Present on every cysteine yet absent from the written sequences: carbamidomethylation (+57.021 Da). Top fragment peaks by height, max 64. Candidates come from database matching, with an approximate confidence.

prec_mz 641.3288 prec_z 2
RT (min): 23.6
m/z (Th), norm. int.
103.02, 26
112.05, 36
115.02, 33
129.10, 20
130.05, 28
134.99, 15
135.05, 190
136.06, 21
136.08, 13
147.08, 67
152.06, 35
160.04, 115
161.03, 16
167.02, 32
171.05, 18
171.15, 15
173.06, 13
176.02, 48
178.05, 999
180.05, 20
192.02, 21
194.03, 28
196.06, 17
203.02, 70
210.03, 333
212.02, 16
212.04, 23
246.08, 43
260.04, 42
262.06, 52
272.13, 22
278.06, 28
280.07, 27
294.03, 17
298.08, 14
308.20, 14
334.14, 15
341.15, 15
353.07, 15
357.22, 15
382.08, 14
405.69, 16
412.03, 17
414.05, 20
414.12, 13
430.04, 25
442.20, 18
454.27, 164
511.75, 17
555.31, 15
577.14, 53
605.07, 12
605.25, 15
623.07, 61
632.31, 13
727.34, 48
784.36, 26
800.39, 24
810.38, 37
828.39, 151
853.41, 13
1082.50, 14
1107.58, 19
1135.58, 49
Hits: {"DRSPAAETPPLQ": "fairly high, 85%"}
Precursor mass error: +5.4 ppm; Matched intensity: 19%; Cleavages seen: 5 of 11; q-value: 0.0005; Species: Homo sapiens; Termini: one end was not made by the enzyme
Peak labels: 454.27 -> y4, 828.39 -> b8, 147.08 -> y1, 1135.58 -> b11, 727.34 -> b7, 810.38 -> b8-H2O, 130.05 -> y1-NH3, 800.39 -> a8, 1107.58 -> a11, 511.75 -> b10++, 405.69 -> b8-H2O++, 357.22 -> y3, 555.31 -> y5

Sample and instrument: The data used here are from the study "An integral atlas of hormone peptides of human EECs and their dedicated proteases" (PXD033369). The sample material stems from Homo sapiens. Lysates: urea lysis, methanol/chloroform peptide extraction; supernatants acidified. Reduction/alkylation, Oasis HLB SPE. Nano-LC C18 (Poroshell 50 cm), 95 min gradient, Orbitrap Exploris 480 DDA, stepped HCD. Sample conditions: genotype: PCSK2 knockout. Digestion: trypsin. Instrument = Orbitrap Exploris 480.